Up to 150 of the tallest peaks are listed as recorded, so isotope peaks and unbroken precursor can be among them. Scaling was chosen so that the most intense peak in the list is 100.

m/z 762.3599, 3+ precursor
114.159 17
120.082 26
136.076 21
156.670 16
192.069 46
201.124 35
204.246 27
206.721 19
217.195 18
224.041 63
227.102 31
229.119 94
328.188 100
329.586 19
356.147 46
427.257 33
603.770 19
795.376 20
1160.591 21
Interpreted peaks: 136.076 [imm. Y]; 201.124 [a2]; 227.102 [internal PE]; 229.119 [b2]; 328.188 [b3]; 356.147 [internal PEE]; 427.257 [b4]; 795.376 [y7]
Call: VEVVIPEEYM[+15.9949]GDIM[+15.9949]GDITSR
Match confidence: 0.60
Other possibilities: something unlisted [0.40]
Precursor neutral mass: 2284.058 Da

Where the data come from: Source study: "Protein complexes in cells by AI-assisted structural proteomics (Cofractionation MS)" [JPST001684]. The sample is from Bacillus subtilis subsp. subtilis str. 168. The sample: strain: 168. The proteins underwent trypsin digestion. Run on Q Exactive.